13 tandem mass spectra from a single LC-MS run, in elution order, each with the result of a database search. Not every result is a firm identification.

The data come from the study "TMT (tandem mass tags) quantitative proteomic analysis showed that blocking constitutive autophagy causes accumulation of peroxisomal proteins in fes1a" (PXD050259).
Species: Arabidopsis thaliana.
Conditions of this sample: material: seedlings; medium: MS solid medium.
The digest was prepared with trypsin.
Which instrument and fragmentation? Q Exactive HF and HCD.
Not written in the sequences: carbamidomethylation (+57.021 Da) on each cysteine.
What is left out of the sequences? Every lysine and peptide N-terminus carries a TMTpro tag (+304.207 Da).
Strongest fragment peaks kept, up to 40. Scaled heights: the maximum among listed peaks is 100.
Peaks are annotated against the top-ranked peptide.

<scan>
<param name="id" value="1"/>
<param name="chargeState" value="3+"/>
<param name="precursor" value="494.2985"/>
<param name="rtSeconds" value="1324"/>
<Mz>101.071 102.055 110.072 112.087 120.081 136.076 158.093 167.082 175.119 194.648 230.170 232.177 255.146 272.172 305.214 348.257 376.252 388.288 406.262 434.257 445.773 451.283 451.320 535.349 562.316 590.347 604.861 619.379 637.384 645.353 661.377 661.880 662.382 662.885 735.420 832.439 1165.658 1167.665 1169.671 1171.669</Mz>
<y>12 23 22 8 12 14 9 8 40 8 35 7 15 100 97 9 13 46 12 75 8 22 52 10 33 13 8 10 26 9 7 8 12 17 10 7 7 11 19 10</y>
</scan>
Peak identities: 102.055 imm. E, 112.087 imm. R-NH3, 158.093 y1-NH3, 175.119 y1, 255.146 y2-NH3, 272.172 y2, 305.214 tag ion, 348.257 a1, 376.252 b1, 445.773 y5(2+), 590.347 b3, 604.861 b6(2+)
Peptide candidates:
- AVDKGEPR picked at isotope +1 (high, 98%)
Mods: only the fixed ones
Cleavages seen: 4 of 7
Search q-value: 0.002
Order not fixed by the main ion series: V2-D3, K4-E6

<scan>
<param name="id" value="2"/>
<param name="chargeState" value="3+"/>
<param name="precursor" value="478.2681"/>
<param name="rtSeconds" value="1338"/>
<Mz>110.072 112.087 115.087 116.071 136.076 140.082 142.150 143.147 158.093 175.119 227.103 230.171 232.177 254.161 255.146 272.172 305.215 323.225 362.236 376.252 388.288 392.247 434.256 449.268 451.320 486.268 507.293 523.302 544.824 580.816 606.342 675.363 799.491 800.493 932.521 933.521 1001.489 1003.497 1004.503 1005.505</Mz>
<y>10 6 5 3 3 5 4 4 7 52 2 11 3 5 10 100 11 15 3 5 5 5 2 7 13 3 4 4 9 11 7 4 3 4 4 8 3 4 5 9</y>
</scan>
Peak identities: 112.087 imm. R-NH3, 158.093 y1-NH3, 175.119 y1, 227.103 int(PE), 254.161 y2-H2O, 255.146 y2-NH3, 272.172 y2, 305.215 tag ion, 362.236 b1, 449.268 b2, 486.268 int(TLRD), 523.302 b7(2+), 580.816 b8(2+), 675.363 b4
Peptide candidates:
- GSPETLRDPR picked at isotope +1 (high, 99%)
Mods: only the fixed ones
Cleavages seen: 6 of 9
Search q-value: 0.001
Order not fixed by the main ion series: P3-E4, T5-R7

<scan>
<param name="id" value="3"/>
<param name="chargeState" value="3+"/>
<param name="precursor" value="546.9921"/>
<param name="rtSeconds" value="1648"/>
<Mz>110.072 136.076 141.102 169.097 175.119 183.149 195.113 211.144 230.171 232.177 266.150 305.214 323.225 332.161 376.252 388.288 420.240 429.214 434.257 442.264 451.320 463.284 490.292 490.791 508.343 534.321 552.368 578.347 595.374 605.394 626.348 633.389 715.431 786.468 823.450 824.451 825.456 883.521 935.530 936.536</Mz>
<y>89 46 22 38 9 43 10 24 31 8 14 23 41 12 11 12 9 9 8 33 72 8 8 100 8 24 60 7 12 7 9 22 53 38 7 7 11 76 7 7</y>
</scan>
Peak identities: 110.072 imm. H, 305.214 tag ion, 376.252 b1, 420.240 b6-H2O(2+), 434.257 y5(2+), 451.320 y1, 534.321 b3, 605.394 a4, 633.389 b4
Peptide candidates:
- AGTVHSSELK picked at isotope +2 (high, 98%)
Mods: only the fixed ones
Cleavages seen: 5 of 9
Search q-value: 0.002
Order not fixed by the main ion series: G2-T3, S6-L9

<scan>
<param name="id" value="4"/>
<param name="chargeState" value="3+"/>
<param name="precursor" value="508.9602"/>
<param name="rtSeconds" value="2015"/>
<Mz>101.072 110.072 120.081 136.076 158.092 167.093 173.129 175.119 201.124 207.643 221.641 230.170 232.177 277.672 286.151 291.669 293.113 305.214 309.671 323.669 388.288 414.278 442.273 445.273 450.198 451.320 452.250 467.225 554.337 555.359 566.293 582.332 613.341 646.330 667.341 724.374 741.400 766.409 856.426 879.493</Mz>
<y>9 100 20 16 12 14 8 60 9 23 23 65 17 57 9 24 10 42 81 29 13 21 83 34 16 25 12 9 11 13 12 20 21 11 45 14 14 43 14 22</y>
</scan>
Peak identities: 101.072 imm. Q, 110.072 imm. H, 158.092 y1-NH3, 175.119 y1, 221.641 b1(2+), 286.151 y2-NH3, 305.214 tag ion, 414.278 a1, 442.273 b1, 555.359 b2, 613.341 y6, 724.374 y7-NH3, 741.400 y7, 856.426 y8
Peptide candidates:
- HLLDQGGPVQR picked at isotope +1 (high, 99%)
Mods: only the fixed ones
Cleavages seen: 6 of 10
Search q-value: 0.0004
Order not fixed by the main ion series: G6-Q10

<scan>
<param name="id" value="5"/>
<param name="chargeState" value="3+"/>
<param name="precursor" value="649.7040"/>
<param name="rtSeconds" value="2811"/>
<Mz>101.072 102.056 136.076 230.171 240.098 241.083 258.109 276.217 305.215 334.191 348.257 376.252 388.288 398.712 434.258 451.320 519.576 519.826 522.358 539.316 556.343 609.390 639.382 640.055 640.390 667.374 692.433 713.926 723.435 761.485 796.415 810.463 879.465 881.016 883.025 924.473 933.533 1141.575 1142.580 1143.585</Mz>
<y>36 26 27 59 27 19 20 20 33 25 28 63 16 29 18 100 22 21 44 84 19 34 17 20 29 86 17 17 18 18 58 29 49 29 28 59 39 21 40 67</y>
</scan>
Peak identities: 101.072 imm. Q, 102.056 imm. E, 136.076 imm. Y, 240.098 int(QE-H2O), 258.109 int(QE), 305.215 tag ion, 348.257 a1, 376.252 b1, 451.320 y1, 522.358 y2, 539.316 b2, 609.390 y3, 639.382 a3, 640.390 a3 M+1, 667.374 b3, 723.435 y4, 796.415 b4, 810.463 y5, 924.473 b5
Peptide candidates:
- AYQEQVLSNSAK picked at isotope +1 (high, 99%)
Mods: only the fixed ones
Cleavages seen: 10 of 11
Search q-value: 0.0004
Order not fixed by the main ion series: V6-L7

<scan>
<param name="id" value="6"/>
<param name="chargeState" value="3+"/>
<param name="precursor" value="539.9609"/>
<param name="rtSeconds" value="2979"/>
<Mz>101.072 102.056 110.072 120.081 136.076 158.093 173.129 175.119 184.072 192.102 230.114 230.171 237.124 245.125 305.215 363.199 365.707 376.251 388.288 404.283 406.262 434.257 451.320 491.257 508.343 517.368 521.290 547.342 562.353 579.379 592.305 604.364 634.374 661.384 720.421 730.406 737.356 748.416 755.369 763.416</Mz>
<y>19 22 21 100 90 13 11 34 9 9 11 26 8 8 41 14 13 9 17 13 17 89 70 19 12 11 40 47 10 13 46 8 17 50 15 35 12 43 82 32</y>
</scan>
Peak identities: 101.072 imm. Q, 102.056 imm. E, 136.076 imm. Y, 158.093 y1-NH3, 175.119 y1, 230.114 int(TQ), 237.124 y4-H2O(2+), 245.125 y2-NH3, 305.215 tag ion, 363.199 y3, 406.262 a1, 434.257 b1, 491.257 y4, 547.342 b2, 592.305 y5, 661.384 b3, 720.421 a4, 730.406 b4-H2O, 737.356 y6-H2O, 748.416 b4, 755.369 y6
Peptide candidates:
- ELNSIYTQTSR picked at isotope +2 (high, 99%)
Mods: only the fixed ones
Cleavages seen: 9 of 10
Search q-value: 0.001
Order not fixed by the main ion series: T9-S10

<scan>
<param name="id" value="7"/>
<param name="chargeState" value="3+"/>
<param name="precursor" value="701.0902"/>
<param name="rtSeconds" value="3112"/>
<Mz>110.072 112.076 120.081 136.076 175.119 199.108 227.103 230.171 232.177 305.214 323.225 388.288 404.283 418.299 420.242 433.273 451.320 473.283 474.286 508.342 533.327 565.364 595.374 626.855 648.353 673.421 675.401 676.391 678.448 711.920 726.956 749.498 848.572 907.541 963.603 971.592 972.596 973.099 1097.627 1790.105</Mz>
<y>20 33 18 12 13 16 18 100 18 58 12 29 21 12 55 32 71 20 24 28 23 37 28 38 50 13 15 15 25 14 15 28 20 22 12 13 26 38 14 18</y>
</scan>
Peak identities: 305.214 tag ion, 420.242 b1, 451.320 y1, 533.327 b2, 565.364 y2, 626.855 b6(2+), 648.353 b3, 676.391 b7(2+), 678.448 y3, 726.956 y8(2+)
Peptide candidates:
- DIDGKDVALNK picked at isotope +1 (high, 99%)
Mods: only the fixed ones
Cleavages seen: 8 of 10
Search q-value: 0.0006
Order not fixed by the main ion series: G4-D6

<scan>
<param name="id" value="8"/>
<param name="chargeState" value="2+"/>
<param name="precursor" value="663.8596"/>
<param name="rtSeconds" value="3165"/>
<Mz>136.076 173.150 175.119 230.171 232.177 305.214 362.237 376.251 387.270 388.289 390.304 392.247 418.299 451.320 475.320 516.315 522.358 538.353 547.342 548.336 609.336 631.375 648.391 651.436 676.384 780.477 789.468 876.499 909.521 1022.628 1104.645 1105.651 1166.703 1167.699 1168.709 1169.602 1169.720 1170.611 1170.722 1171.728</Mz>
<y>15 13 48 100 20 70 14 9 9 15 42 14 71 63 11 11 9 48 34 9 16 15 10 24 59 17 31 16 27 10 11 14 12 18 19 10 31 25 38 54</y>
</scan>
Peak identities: 175.119 y1, 305.214 tag ion, 376.251 b1, 387.270 y3, 516.315 y4
Peptide candidates:
- ASSMEEVLR picked at isotope +1 (medium, 70%)

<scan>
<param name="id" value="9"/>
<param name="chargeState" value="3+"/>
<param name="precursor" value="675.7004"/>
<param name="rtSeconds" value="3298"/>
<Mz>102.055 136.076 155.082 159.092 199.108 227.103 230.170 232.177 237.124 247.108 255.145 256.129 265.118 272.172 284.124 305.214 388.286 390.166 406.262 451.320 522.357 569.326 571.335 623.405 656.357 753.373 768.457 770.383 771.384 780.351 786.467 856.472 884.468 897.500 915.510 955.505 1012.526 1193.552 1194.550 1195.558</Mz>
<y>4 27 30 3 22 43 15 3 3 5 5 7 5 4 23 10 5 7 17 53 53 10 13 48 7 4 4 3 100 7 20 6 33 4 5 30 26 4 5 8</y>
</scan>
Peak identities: 102.055 imm. E, 136.076 imm. Y, 155.082 int(GP), 199.108 int(PE-CO), 227.103 int(PE), 237.124 int(YT-CO), 247.108 int(YT-H2O), 265.118 int(YT), 284.124 int(GPE), 305.214 tag ion, 390.166 int(PEY), 406.262 b1, 451.320 y1, 522.357 y2, 569.326 b2, 623.405 y3, 656.357 b3, 753.373 b4-H2O, 768.457 y4-H2O, 771.384 b4, 786.467 y4, 856.472 a5, 884.468 b5, 897.500 y5-H2O, 915.510 y5, 955.505 b6, 1012.526 b7
Peptide candidates:
- TYSDLAGPEYTAK picked at isotope +1 (high, 99%)
Mods: only the fixed ones
Cleavages seen: 12 of 12
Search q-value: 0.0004
Source protein: Mitochondrial phosphate carrier protein 3, mitochondrial (MPT3, Q9FMU6)
Order not fixed by the main ion series: none

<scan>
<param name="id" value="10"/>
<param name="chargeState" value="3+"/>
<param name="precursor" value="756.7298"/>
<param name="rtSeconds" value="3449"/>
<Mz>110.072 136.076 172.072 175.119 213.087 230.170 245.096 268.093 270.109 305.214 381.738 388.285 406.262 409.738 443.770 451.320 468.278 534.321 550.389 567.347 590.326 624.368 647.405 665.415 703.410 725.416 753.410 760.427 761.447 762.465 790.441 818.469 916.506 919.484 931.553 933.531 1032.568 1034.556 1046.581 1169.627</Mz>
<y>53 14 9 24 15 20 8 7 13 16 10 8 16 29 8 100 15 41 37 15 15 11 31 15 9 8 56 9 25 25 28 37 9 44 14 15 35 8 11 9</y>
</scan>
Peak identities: 110.072 imm. H, 136.076 imm. Y, 175.119 y1, 305.214 tag ion, 468.278 b1, 567.347 b2, 590.326 y6, 624.368 b3, 703.410 y7, 725.416 a4, 753.410 b4, 790.441 y8, 919.484 y9, 1032.568 y10, 1169.627 y11
Peptide candidates:
- YVGEPM[+15.9949]THLESIASSAVR picked at isotope +1 (high, 99%)
Mods: oxidation on M6
Cleavages seen: 11 of 17
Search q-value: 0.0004
Order not fixed by the main ion series: P5-T7, A13-V17

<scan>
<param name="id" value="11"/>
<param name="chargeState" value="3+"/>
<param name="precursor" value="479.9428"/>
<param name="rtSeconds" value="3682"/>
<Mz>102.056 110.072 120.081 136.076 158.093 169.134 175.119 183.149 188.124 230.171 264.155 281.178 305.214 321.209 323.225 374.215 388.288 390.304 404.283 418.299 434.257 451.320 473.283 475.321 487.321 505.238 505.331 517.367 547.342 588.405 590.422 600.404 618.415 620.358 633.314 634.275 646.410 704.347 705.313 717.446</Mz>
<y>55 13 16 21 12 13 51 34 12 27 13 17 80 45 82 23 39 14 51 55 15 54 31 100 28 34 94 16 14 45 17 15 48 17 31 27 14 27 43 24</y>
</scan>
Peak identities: 102.056 imm. E, 158.093 y1-NH3, 175.119 y1, 305.214 tag ion, 390.304 a1, 418.299 b1, 487.321 b2-H2O, 505.238 y4, 505.331 b2, 590.422 a3, 600.404 b3-H2O, 618.415 b3, 634.275 y5, 705.313 y6
Peptide candidates:
- LSILAESNER picked at isotope +2 (high, 99%)
Mods: only the fixed ones
Cleavages seen: 7 of 9
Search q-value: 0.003
Order not fixed by the main ion series: S7-E9

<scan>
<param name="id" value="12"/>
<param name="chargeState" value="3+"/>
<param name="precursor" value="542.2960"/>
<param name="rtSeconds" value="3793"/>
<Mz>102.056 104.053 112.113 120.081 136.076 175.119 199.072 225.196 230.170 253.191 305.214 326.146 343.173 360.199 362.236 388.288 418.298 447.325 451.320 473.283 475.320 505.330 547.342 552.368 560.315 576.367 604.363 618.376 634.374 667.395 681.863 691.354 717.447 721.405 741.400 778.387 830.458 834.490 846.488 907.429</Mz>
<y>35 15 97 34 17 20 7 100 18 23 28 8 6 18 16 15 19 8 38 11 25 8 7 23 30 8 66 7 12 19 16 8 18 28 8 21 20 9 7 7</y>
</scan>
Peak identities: 102.056 imm. E, 104.053 imm. M, 175.119 y1, 305.214 tag ion, 343.173 y3-NH3, 360.199 y3, 362.236 b1, 447.325 a2, 473.283 y4, 475.320 b2, 560.315 y5, 576.367 a3, 604.363 b3, 691.354 y6, 717.447 b4, 778.387 y7, 846.488 b5, 907.429 y8
Peptide candidates:
- GIELESMSIGQR picked at isotope +1 (high, 99%)
Mods: only the fixed ones
Cleavages seen: 10 of 11
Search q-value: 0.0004
Order not fixed by the main ion series: G10-Q11

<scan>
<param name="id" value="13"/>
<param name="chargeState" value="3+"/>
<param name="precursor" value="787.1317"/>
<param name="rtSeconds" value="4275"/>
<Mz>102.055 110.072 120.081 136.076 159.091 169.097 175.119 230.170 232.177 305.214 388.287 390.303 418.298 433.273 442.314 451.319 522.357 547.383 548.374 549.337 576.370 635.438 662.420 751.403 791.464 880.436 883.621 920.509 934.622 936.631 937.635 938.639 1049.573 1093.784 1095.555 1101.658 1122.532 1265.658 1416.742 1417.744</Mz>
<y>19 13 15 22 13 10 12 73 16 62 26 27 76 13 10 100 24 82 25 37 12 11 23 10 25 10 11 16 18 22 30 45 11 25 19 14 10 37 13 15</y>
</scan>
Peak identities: 102.055 imm. E, 305.214 tag ion, 390.303 a1, 418.298 b1, 442.314 y2(2+), 451.319 y1, 547.383 y4(2+), 549.337 b2, 662.420 b3, 791.464 b4, 883.621 y2, 920.509 b5
Peptide candidates:
- IMLEEETDPLKK picked at isotope +1 (high, 99%)
Mods: only the fixed ones
Cleavages seen: 8 of 11
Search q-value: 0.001
Order not fixed by the main ion series: E6-D8, P9-L10